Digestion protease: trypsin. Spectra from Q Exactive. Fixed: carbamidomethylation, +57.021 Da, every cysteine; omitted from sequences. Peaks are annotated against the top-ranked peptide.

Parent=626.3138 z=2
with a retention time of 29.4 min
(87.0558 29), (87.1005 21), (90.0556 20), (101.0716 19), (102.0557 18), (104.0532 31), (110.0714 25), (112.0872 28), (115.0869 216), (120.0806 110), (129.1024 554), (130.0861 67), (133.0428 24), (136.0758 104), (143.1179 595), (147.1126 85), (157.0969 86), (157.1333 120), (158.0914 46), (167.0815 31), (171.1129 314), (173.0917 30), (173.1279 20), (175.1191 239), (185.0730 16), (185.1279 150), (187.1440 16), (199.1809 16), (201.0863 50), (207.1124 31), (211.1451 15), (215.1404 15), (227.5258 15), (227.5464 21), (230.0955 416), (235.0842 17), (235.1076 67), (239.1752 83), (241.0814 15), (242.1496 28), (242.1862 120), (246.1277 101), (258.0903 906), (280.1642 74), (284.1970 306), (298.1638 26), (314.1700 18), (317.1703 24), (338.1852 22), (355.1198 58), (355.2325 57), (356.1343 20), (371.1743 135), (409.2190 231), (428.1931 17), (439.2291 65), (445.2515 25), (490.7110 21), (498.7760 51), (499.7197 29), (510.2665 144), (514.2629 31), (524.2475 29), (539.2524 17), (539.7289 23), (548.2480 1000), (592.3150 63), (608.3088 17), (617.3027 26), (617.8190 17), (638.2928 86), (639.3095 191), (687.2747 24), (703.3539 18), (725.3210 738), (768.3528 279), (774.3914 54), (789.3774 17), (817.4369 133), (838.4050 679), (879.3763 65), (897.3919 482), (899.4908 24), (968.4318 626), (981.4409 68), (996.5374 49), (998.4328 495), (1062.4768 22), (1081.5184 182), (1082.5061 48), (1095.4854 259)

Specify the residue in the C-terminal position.
Arginine (R)

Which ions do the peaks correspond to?
- y1, 175.1191
- y2, 338.1852
- y3, 439.2291
- y4, 510.2665
- y5, 639.3095
- y6, 768.3528
- y7, 897.3919
- y8, 968.4318
- y9, 1081.5184
- b2, 171.1129
- b3, 284.1970
- b4, 355.2325
- y1-NH3, 158.0914
- y7-H2O, 879.3763
- a2, 143.1179
- internal LAE, 314.1700
- imm(E), 102.0557
- imm(R-NH3), 112.0872
- imm(Y), 136.0758

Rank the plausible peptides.
GLLAEEEATYR, 99%